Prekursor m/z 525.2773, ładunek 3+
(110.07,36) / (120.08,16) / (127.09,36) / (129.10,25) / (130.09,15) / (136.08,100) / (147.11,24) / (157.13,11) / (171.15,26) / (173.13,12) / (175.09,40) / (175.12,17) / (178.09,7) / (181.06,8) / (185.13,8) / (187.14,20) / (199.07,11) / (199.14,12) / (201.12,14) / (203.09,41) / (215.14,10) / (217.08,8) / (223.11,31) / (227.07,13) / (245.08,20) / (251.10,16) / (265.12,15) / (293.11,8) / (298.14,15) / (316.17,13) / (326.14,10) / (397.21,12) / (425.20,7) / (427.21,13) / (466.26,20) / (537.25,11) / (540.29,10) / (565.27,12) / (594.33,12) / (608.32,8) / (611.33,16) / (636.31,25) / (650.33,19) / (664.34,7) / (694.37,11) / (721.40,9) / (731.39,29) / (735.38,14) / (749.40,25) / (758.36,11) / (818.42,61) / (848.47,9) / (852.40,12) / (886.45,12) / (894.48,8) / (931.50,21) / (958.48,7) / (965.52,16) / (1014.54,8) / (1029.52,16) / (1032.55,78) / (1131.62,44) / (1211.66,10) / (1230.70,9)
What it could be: {"EDVVVTLSHQGYVK": "confident, 99%"}
Elemental formula: C70H112N18O23; Calculated monoisotopic mass: 1572.8148 Da; Matched intensity: 50%; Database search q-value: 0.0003; Organism: Enterobacter cloacae; Measured neutral mass: 1572.810 Da; Stretches of unproven order: E1-D2, Q10-V13
Labelled peaks:
H immonium	110.07
y1-18	129.10
y1-17	130.09
Y immonium	136.08
y1	147.11
int. VV-28	171.15
int. VT-28	173.13
int. TL-28	187.14
int. VV	199.14
int. VT	201.12
int. TL	215.14
a2	217.08
b2-18	227.07
b2	245.08
b3-18	326.14
b4-18	425.20
y5	594.33
y6	731.39
y7	818.42
y8	931.50
y9-18	1014.54
y9	1032.55
y10	1131.62
y11	1230.70

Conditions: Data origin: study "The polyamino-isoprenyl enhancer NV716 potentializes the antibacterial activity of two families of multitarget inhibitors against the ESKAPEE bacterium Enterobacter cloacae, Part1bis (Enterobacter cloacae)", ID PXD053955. In terms of species, the sample is from Enterobacter cloacae. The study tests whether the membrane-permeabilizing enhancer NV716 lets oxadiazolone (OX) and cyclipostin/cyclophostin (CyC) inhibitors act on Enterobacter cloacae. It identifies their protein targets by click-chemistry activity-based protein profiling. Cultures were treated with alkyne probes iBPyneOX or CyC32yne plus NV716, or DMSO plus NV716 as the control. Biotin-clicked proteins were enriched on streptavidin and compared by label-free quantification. Conditions of this sample: strain: ATCC 23355; material: cell lysate; extract: streptavidin enrichment of click-labelled proteins. enzyme=trypsin. Analysis was carried out on Q Exactive Plus. Peaks come from MaxQuant's processed lists, in which most multiply charged fragments are given as 1+.